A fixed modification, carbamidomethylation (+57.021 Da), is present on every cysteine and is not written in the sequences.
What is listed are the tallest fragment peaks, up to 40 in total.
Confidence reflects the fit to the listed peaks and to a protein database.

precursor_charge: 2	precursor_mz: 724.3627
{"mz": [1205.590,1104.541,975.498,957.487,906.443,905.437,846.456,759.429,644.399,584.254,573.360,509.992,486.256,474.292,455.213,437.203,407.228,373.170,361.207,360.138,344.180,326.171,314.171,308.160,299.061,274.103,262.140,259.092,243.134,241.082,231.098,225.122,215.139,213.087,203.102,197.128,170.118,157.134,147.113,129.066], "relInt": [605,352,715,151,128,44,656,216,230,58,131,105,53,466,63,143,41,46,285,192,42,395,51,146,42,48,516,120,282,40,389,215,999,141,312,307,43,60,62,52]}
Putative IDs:
  EITEESDAVLVDK: confident
Elemental formula: C61H102N14O26
Monoisotopic mass: 1446.7090 Da
Precursor error: +1.3 ppm
Explained intensity: 86%
Fragment annotation: 147.113 (y1), 203.102 (TE-CO internal), 213.087 (TE-H2O internal), 215.139 (a2), 225.122 (b2-H2O), 231.098 (TE internal), 241.082 (EE-H2O internal), 243.134 (b2), 259.092 (EE internal), 262.140 (y2), 274.103 (SDA internal), 326.171 (b3-H2O), 344.180 (b3), 360.138 (TEE internal), 361.207 (y3), 373.170 (SDAV internal), 455.213 (b4-H2O), 474.292 (y4), 573.360 (y5), 584.254 (b5-H2O), 644.399 (y6), 759.429 (y7), 846.456 (y8), 957.487 (y9-H2O), 975.498 (y9), 1104.541 (y10), 1205.590 (y11)

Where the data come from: The sample was obtained from Homo sapiens. Fragmentation type: HCD.